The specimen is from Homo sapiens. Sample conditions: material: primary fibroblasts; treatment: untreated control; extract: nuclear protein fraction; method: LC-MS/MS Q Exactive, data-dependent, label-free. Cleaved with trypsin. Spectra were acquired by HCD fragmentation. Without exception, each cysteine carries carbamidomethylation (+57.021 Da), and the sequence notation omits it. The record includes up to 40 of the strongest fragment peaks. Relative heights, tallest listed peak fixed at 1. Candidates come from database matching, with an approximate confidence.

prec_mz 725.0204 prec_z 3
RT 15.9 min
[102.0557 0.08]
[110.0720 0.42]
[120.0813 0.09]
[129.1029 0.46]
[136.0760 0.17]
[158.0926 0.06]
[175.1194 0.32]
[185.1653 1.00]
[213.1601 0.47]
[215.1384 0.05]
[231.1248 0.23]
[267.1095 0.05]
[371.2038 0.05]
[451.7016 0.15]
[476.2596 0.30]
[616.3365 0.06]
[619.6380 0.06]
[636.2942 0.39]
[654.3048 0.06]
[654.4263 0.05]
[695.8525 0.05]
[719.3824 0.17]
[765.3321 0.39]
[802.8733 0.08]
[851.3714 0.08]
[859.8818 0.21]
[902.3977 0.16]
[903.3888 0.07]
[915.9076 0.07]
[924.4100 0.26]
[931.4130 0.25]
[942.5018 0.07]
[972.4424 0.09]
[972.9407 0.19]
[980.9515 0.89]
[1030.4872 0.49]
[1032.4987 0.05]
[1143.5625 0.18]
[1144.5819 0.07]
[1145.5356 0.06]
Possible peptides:
  IVLENSSREDKHECPFGR	99%
Mods: only the fixed ones; Share of listed intensity explained: 78%; Residues the ladder does not order: I1-V2, S6-E9, P15-G17
Peak annotations:
ion	m/z
a2	185.1653
y16^2	980.9515
y8	1030.4872
b2	213.1601
imm(H)	110.0720
y5	636.2942
y6	765.3321
y1	175.1194
y4	476.2596
y15^2	924.4100
y14^2	859.8818
y16-NH3^2 iso1	972.9407
b10	1143.5625
y7	902.3977
y7^2	451.7016
imm(F)	120.0813
y16-NH3^2	972.4424
y14-NH3^2	851.3714
y13^2	802.8733
imm(E)	102.0557
y15-NH3^2	915.9076
y9	1145.5356
y16^3	654.3048
y1-NH3	158.0926
b12-H2O^2	695.8525
HE internal	267.1095